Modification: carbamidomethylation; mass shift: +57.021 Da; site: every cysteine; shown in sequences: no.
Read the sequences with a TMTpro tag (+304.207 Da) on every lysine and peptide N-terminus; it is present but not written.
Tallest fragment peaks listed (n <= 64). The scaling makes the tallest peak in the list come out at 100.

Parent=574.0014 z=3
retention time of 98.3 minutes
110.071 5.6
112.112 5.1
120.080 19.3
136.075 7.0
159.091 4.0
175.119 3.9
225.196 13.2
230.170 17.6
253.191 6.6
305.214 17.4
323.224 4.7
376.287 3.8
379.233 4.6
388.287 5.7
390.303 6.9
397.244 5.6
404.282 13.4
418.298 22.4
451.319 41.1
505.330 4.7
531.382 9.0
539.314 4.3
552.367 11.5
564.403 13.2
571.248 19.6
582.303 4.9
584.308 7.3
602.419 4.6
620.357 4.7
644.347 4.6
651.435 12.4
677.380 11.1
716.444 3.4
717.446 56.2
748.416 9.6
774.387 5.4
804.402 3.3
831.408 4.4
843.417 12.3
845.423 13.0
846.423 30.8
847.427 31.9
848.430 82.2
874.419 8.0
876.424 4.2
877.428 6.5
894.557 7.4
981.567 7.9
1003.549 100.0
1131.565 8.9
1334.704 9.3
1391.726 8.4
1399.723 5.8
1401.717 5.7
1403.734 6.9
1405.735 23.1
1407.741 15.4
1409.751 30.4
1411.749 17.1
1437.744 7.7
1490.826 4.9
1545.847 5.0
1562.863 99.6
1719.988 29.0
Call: unidentified
Neutral mass: 1718.982 Da

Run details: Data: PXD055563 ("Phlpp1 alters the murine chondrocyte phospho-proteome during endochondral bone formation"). Sample from Mus musculus. Recorded for this sample: material: chondrocytes; extract: total protein (unenriched); fraction: 06. Enzymatic digestion was performed using trypsin. Measurements were performed with Orbitrap Fusion Lumos as the instrument.